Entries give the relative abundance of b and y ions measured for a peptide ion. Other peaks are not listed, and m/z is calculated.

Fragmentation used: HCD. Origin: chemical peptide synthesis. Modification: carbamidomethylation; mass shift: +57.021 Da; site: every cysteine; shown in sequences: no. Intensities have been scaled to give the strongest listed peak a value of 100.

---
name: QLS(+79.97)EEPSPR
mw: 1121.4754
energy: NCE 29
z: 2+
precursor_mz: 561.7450
peak_mz: [456.257, 585.299, 881.340, 272.172, 714.342, 242.150, 175.119, 359.204, 228.632, 293.153]
rel_int: [100, 23, 14, 10, 8, 6, 5, 4, 2, 2]
ion: ["y4", "y5", "y7", "y2", "y6", "b2", "y1", "y3", "y4++", "y5++"]

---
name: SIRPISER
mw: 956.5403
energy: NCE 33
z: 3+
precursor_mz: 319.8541
peak_mz: [175.119, 391.194, 601.330, 379.219, 357.224, 435.761, 304.162, 504.278, 454.277, 301.169]
rel_int: [100, 56, 50, 44, 33, 27, 13, 12, 11, 8]
ion: ["y1", "y3", "y5", "y6++", "b3", "y7++", "y2", "y4", "b4", "y5++"]

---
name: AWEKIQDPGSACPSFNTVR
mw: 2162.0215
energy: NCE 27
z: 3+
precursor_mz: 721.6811
peak_mz: [820.431, 410.719, 980.462, 871.431, 1183.574, 490.735, 258.124, 646.806, 723.378, 756.404, 1051.499, 628.345, 636.346, 1112.537, 489.278, 556.772, 1343.605, 387.166, 592.291, 672.306, 704.320, 953.460, 1025.505, 175.119, 513.256, 515.261, 375.235, 888.939, 945.428, 968.484, 1138.531, 1195.552, 1292.605]
rel_int: [100, 21, 21, 18, 12, 11, 10, 9, 9, 8, 7, 5, 5, 5, 4, 4, 4, 3, 3, 3, 3, 3, 3, 2, 2, 2, 1, 1, 1, 1, 1, 1, 1]
ion: ["y7", "y7++", "y8", "b7", "b11", "y8++", "b2", "y12++", "y6", "b6", "y9", "b5", "y5", "b10", "y4", "b10++", "b12", "b3", "b11++", "b12++", "y13++", "y17++", "b9", "y1", "b9++", "b4", "y3", "y16++", "b17++", "b8", "y10", "y11", "y12"]

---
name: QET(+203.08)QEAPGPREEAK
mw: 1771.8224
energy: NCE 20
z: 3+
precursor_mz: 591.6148
peak_mz: [218.150, 477.754, 758.368, 778.347, 542.275, 258.108, 442.235, 883.463, 606.304, 954.500]
rel_int: [100, 100, 68, 49, 46, 44, 40, 34, 32, 15]
ion: ["y2", "y9++", "y12++", "b12++", "y10++", "b2", "y8++", "y8", "y11++", "y9"]

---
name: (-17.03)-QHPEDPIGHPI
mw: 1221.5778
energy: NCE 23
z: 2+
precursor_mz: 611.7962
peak_mz: [249.098, 229.155, 974.494, 487.751, 590.221, 633.372, 994.438, 497.723, 423.235, 475.194, 748.399, 800.357, 857.379, 546.249, 366.214, 877.441, 346.151, 536.319]
rel_int: [100, 80, 73, 67, 62, 58, 47, 21, 13, 11, 10, 10, 6, 5, 4, 4, 3, 1]
ion: ["b2", "y2", "y9", "y9++", "b5", "y6", "b9", "b9++", "y4", "b4", "y7", "b7", "b8", "b10++", "y3", "y8", "b3", "y5"]

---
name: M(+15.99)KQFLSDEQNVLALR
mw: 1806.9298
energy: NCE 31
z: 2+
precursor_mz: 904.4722
peak_mz: [1144.596, 1404.748, 1257.680, 276.138, 1532.807, 404.196, 942.537, 1057.564, 359.240, 472.324, 175.119, 664.349, 551.265, 813.494, 830.954, 288.203, 685.436, 571.393, 866.408, 751.381, 766.907, 995.450, 1123.509, 1237.552, 1336.620, 1449.704, 1520.741, 1633.825, 1660.902]
rel_int: [100, 72, 58, 50, 40, 34, 32, 27, 21, 17, 16, 16, 15, 14, 12, 10, 10, 5, 5, 4, 3, 2, 2, 2, 2, 2, 2, 1, 1]
ion: ["y10", "y12", "y11", "b2", "y13", "b3", "y8", "y9", "y3", "y4", "y1", "b5", "b4", "y7", "y14++", "y2", "y6", "y5", "b7", "b6", "y13++", "b8", "b9", "b10", "b11", "b12", "b13", "b14", "y14"]

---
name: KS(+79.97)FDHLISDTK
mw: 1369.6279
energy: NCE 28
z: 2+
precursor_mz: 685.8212
peak_mz: [248.160, 450.219, 813.446, 1075.542, 563.304, 147.113, 928.473, 676.388, 621.774]
rel_int: [100, 31, 26, 25, 19, 16, 16, 15, 9]
ion: ["y2", "y4", "y7", "y9", "y5", "y1", "y8", "y6", "y10++"]